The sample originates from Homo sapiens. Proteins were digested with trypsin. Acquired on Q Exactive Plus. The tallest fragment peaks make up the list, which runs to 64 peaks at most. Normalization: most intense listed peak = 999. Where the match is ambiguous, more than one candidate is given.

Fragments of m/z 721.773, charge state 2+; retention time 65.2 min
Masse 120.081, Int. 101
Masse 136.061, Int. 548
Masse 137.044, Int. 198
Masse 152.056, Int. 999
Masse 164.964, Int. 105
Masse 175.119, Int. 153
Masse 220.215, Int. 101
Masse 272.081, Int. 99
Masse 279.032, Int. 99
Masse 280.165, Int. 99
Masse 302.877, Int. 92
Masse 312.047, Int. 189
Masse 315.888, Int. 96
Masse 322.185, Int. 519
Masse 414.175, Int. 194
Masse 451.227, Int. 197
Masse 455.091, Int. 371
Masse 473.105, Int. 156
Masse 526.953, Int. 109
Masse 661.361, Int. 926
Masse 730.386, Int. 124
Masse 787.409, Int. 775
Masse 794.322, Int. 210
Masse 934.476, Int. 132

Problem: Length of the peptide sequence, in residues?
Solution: Length: 11 residues.

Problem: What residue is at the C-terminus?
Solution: The residue is arginine (R).

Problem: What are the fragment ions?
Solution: 120.081 F immonium | 175.119 y1 | 322.185 y2 | 451.227 y3 | 661.361 y5 | 730.386 y6-H3PO4 | 787.409 y7-H3PO4 | 934.476 y8-H3PO4

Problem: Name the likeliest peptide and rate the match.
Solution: ENS[Phospho]FGS[Phospho]PLEFR
Est. probability: 99%
Close rivals: n/a

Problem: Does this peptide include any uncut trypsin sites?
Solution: There are none.

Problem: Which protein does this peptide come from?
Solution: Serine/arginine repetitive matrix protein 2 (SRRM2, Q9UQ35), residues 1324 to 1334.

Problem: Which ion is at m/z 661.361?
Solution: At m/z 661.361: y5, corresponding to the last 5 residues (PLEFR), charge 1+.